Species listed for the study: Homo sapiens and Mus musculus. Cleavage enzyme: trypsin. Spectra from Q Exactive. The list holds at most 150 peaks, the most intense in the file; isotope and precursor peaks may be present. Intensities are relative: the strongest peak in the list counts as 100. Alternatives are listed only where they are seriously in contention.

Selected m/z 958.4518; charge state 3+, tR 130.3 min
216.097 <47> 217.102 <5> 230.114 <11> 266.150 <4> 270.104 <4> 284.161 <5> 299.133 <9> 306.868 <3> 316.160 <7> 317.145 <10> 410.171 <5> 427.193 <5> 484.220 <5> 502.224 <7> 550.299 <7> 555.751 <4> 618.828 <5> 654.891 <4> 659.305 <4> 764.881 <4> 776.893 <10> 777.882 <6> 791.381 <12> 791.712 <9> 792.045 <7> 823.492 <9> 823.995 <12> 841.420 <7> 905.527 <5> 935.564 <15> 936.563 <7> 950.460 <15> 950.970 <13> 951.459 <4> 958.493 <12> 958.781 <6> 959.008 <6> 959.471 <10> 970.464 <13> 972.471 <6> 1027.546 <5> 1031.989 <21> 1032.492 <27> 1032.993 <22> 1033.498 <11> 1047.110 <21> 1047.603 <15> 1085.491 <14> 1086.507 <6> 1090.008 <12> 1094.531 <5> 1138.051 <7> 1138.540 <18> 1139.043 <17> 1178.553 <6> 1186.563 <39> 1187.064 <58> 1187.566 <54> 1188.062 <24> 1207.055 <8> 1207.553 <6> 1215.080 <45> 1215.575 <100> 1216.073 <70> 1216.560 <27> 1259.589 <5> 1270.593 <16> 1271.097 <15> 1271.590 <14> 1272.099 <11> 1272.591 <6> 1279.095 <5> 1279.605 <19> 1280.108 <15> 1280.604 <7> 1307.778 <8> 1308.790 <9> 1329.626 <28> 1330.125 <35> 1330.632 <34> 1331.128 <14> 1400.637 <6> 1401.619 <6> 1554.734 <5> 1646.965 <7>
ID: SQTQGPPDYPRFVESVDEYQFVER (0.99)
Modified residues: none
Monoisotopic mass: 2872.3304 Da
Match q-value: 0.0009
Protein: Large ribosomal subunit protein mL49 (MRPL49, Q13405)
Species: Homo sapiens
Measured neutral mass: 2872.334 Da
Termini: one end was not made by the enzyme
Labelled peaks: [(550.299, "y4"), (841.420, "y6"), (970.464, "y7"), (1085.491, "y8"), (1400.637, "y11"), (950.460, "y15^2"), (1031.989, "y16^2"), (1138.051, "y18^2"), (1186.563, "y19^2"), (1215.080, "y20^2"), (1279.095, "y21^2"), (1329.626, "y22^2"), (216.097, "b2"), (317.145, "b3"), (502.224, "b5"), (1270.593, "y21-17^2"), (299.133, "b3-18"), (427.193, "b4-18"), (484.220, "b5-18"), (230.114, "int. QT"), (217.102, "b2+i"), (950.970, "y15^2+i"), (1032.492, "y16^2+i"), (1032.993, "y16^2+2i"), (1033.498, "y16^2+3i"), (1187.064, "y19^2+i"), (1187.566, "y19^2+2i"), (1188.062, "y19^2+3i"), (1215.575, "y20^2+i"), (1216.073, "y20^2+2i"), (1271.097, "y21-17^2+i"), (1271.590, "y21-17^2+2i"), (1272.099, "y21-17^2+3i"), (1330.125, "y22^2+i"), (1330.632, "y22^2+2i"), (1331.128, "y22^2+3i")]